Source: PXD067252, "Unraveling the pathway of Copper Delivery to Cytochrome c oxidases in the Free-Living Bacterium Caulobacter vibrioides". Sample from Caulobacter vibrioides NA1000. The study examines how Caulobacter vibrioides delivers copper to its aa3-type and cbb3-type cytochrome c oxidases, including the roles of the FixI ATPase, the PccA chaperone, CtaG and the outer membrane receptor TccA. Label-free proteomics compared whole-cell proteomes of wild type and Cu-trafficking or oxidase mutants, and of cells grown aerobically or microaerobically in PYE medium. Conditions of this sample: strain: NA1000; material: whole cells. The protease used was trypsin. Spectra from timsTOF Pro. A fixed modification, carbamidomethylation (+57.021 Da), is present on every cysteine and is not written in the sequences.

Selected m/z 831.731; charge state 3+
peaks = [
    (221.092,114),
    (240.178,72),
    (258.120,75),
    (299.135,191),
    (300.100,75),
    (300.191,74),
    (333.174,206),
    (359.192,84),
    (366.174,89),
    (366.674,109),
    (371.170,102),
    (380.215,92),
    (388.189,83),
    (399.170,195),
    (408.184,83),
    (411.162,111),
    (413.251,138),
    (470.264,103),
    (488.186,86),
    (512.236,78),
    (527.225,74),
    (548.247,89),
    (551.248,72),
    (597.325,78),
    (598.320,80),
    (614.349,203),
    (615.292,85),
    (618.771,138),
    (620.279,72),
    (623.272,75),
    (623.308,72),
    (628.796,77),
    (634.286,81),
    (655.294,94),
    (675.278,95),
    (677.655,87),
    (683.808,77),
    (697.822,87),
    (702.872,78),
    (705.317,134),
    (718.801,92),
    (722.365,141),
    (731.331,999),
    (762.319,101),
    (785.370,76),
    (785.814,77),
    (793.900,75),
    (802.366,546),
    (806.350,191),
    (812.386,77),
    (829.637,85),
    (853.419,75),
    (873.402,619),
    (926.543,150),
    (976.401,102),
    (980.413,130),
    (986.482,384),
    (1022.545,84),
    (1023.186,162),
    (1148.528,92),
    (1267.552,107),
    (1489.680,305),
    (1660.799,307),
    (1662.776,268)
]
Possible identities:
1) AASSASSMWTANAATVLAAPDTADGR | highly likely, 90%
Formula: C103H165N31O39S
Monoisotopic mass: 2492.1602 Da
Explained intensity: 38%
Bonds covered: 7 of 25
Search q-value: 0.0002
Species: Caulobacter vibrioides
Fragment ions: 634.286: y6 | 731.331: y7 | 366.174: y7++ | 802.366: y8 | 873.402: y9 | 986.482: y10 | 388.189: b5 | 980.413: b10 | 299.135: b4-H2O | 675.278: b8-H2O | 1489.680: b16-H2O